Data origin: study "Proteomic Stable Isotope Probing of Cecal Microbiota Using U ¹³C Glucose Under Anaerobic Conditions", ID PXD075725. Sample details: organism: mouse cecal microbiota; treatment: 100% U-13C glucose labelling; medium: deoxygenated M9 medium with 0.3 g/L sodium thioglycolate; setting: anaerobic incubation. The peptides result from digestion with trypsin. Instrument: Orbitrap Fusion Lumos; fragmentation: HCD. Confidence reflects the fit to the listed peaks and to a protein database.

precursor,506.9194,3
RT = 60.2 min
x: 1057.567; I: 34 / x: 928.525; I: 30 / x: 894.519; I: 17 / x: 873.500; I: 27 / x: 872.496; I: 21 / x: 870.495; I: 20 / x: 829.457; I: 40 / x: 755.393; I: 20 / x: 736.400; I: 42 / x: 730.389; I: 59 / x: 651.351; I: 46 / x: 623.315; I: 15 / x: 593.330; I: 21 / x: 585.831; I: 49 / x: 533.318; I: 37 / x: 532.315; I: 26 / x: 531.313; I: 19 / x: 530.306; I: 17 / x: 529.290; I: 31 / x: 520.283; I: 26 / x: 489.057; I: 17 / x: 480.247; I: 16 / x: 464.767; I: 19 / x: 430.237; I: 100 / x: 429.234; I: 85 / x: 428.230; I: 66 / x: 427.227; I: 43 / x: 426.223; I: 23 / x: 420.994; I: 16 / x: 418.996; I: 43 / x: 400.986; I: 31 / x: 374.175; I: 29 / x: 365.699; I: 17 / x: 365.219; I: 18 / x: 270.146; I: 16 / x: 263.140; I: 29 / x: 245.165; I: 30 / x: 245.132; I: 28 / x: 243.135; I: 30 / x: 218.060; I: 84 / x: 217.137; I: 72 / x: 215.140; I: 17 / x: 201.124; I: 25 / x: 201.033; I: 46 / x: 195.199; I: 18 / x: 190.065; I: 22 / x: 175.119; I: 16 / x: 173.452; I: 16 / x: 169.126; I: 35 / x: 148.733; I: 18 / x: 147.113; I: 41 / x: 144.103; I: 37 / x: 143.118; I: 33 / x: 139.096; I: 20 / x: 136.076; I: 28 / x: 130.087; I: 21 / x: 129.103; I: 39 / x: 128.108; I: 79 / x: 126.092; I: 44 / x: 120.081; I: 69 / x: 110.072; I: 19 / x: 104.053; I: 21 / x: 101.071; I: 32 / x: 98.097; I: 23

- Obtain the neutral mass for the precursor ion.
  The value is 1517.736 Da, the product of (m/z − 1.00728) and 3.

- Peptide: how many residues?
  A total of 13 residues.

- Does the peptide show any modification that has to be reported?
  Yes, it carries carbamidomethylation on C2.

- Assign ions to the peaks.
  y1 +K 147.113 | y3 +FA 365.219 | y4 +D 480.247 | y5 +L 593.330 | y6 +H 730.389 | y6++ 365.699 | y7 +V 829.457 | y8 +V 928.525 | y8++ 464.767 | y9 +E 1057.567 | y9++ 529.290 | y10++ +L 585.831 | y11++ +M 651.351 | b2 +GC[Carbamidomethyl] 218.060 | y1-H2O 129.103 | y1-NH3 130.087 | y2-NH3 201.124 | y9-H2O++ 520.283 | a2 190.065 | int MLE 374.175 | imm. M 104.053 | imm. H 110.072 | imm. F 120.081

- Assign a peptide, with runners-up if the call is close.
  GC[Carbamidomethyl]MLEVVHLDFAK - 99%

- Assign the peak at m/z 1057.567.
  The ion at m/z 1057.567 is y9, corresponding to the last 9 residues (EVVHLDFAK), charge 1+.

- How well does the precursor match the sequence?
  The computed m/z is 506.9196; the error is therefore -0.5 ppm.

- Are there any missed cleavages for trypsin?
  No site was missed.

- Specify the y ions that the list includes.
  y1, y3, y4, y5, y6, y7, y8, y9, y10 and y11.